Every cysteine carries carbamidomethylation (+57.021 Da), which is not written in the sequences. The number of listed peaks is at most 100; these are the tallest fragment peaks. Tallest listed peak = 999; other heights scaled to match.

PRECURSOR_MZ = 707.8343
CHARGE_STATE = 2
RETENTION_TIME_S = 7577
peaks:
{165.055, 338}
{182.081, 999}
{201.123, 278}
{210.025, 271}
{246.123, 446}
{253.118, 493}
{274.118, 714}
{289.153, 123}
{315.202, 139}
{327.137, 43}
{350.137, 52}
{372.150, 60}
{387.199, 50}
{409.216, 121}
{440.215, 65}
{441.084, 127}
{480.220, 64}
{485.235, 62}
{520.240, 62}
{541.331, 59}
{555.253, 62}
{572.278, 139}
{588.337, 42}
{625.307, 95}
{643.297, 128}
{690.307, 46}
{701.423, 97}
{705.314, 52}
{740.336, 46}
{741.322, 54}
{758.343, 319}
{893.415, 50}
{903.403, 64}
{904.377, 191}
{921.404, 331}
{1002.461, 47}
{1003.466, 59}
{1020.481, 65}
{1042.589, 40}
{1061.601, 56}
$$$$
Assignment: SWLNAADYVAAAY (99%)
Molecular formula: C66H91N15O20
Precursor error: -1.7 ppm
Bond coverage: 8 of 12
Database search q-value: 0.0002
Protein's organism: Salmo salar
Peptide ends: one end was not made by the enzyme
Fragment assignments:
y1: 182.081
a2: 246.123
y2: 253.118
b2: 274.118
int(NAAD): 372.150
b3: 387.199
b5-17: 555.253
b5: 572.278
b6-18: 625.307
b7-18: 740.336
b7-17: 741.322
b7: 758.343
a8: 893.415
b8-18: 903.403
b8-17: 904.377
b8: 921.404
b9-18: 1002.461
b9-18 M+1: 1003.466
b9: 1020.481

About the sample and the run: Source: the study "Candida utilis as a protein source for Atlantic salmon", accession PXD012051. The biological material was derived from Salmo salar. Conditions of this sample: material: blood plasma. Protease for the digest: trypsin. Acquired on Q Exactive.